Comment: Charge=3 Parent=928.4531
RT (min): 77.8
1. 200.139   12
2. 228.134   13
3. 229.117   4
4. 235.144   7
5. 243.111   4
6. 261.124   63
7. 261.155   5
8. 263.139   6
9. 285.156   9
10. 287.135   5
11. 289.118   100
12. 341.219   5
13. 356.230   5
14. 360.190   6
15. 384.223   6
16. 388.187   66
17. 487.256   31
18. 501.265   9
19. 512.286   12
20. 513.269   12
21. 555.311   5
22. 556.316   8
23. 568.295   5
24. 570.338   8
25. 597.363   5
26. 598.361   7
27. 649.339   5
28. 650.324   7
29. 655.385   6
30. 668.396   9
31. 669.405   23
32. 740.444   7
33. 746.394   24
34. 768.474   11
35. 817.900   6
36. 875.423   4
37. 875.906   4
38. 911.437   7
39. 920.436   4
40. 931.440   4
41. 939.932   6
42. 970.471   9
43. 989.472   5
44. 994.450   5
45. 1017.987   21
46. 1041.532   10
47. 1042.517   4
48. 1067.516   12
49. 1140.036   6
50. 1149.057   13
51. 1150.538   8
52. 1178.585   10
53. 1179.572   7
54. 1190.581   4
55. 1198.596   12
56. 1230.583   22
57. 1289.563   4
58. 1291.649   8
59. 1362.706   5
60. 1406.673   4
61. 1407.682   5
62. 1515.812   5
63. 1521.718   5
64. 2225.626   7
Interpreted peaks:
512.286: y4
649.339: y5 +H
746.394: y6 +P
970.471: y8 +SH
1041.532: y9 +A
1178.585: y10 +H
1291.649: y11 +L
1406.673: y12 +D
1521.718: y13 +D
817.900: y14^2+ +L
875.423: y15^2+ +D
939.932: y16^2+ +E
989.472: y17^2+ +V
1017.987: y18^2+ +G
1067.516: y19^2+ +V
1149.057: y20^2+ +Y
1198.596: y21^2+ +V
289.118: b2 +[+26.0157]-DF
388.187: b3 +V
487.256: b4 +V
650.324: b5 +Y
931.440: y16-17^2+
1140.036: y20-18^2+
261.124: a2
360.190: a3
229.117: internal VE
235.144: internal VY-28
263.139: internal VY
1407.682: y12 isotope
Interpretation: [+26.0157]-DFVVYVGVEDLDDLHASHPHHVEK
Reliability: high, 85%
PTMs: an acetaldehyde adduct on the N-terminus
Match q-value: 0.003
Precursor neutral mass: 2782.337 Da
Order not fixed by the main ion series: D1-F2, S17-H18, H21-K24

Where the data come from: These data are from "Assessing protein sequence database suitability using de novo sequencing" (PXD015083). The study evaluates automated de novo peptide sequencing as a way to judge whether tandem mass spectra contain peptide spectra and whether a protein sequence database suits a sample from unsequenced species or mixed communities. Various samples were analysed, including human cells, nematodes, insects, cave bear bone, fish hydrogel and glacial silt; this run is the ampullae of Lorenzini hydrogel from a little skate. The sample: organism: Leucoraja erinacea (little skate); material: ampullae of Lorenzini hydrogel; extract: tryptic digest, MCX solid phase extraction. Digestion protease: trypsin. Fragmentation method: HCD.